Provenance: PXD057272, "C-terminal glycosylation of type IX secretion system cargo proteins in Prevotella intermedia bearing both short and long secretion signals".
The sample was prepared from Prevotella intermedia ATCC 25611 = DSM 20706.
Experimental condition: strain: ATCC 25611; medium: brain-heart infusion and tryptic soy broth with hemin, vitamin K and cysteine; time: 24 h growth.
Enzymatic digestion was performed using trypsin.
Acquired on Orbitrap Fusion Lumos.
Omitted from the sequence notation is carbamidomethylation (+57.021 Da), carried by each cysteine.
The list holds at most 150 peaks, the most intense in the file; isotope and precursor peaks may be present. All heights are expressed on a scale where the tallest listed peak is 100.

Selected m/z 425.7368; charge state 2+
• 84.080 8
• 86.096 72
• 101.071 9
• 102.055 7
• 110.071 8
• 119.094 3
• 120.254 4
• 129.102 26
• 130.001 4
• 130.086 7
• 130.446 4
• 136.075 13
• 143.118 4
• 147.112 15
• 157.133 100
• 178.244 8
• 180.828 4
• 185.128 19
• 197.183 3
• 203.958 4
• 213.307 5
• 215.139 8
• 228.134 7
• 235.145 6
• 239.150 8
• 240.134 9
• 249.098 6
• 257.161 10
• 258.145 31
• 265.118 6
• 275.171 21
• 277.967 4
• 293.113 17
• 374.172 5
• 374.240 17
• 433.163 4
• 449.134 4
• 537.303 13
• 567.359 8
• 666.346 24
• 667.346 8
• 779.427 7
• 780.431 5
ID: ALEYVQK
Match confidence: 0.99
Share of listed intensity explained: 80% | Order not shown by the fragments: none
Labelled peaks: imm(K-NH3) = 84.080 | imm(L/I) = 86.096 | imm(Q) = 101.071 | imm(E) = 102.055 | y1-H2O = 129.102 | y1-NH3 = 130.086 | imm(Y) = 136.075 | y1 = 147.112 | a2 = 157.133 | b2 = 185.128 | int VQ = 228.134 | y2-H2O = 257.161 | y2-NH3 = 258.145 | int EY-CO = 265.118 | y2 = 275.171 | int EY = 293.113 | y3 = 374.240 | y4 = 537.303 | y5 = 666.346 | y5 M+1 = 667.346 | y6 = 779.427 | y6 M+1 = 780.431